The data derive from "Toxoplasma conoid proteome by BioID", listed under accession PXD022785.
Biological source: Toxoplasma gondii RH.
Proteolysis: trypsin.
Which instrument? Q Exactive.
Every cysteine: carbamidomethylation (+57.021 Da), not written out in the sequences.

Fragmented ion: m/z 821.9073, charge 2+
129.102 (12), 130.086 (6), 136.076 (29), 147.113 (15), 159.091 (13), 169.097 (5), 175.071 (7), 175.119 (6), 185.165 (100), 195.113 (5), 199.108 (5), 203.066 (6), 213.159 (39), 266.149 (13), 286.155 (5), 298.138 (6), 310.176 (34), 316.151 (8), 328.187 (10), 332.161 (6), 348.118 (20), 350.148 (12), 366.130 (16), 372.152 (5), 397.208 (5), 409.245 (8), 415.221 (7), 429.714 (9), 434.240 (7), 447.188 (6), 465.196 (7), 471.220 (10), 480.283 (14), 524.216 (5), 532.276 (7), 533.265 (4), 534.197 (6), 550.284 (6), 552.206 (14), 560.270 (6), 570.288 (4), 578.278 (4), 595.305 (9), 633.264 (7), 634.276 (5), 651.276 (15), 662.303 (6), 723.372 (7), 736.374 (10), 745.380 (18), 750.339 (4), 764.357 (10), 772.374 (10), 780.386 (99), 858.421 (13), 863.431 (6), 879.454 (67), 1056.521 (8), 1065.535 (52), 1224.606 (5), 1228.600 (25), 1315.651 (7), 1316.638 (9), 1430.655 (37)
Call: VLN(+0.98)SYWVGQDAVYK, confident, 99%
Explained intensity: 78% | Backbone bonds with an ion: 13 of 13 | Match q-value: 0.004 | Taxon: Toxoplasma gondii | Precursor neutral mass: 1641.800 Da
Assignments: y1-H2O at 129.102, y1-NH3 at 130.086, Y immonium at 136.076, y1 at 147.113, W immonium at 159.091, internal N(+0.98)S-CO at 175.071, a2 at 185.165, internal N(+0.98)S at 203.066, b2 at 213.159, internal WV at 286.155, internal LN(+0.98)S-H2O at 298.138, y2 at 310.176, internal LN(+0.98)S at 316.151, b3 at 328.187, internal N(+0.98)SY-H2O at 348.118, internal YW at 350.148, internal N(+0.98)SY at 366.130, internal GQDA at 372.152, b4-H2O at 397.208, y3 at 409.245, b4 at 415.221, y4 at 480.283, y9 2+ at 533.265, a5 at 550.284, internal N(+0.98)SYW at 552.206, b5-H2O at 560.270, b5 at 578.278, y5 at 595.305, y6 at 723.372, b6 at 764.357, y13 2+ at 772.374, y7 at 780.386, b7 at 863.431, y8 at 879.454, y9 at 1065.535, y10 at 1228.600, y12 at 1430.655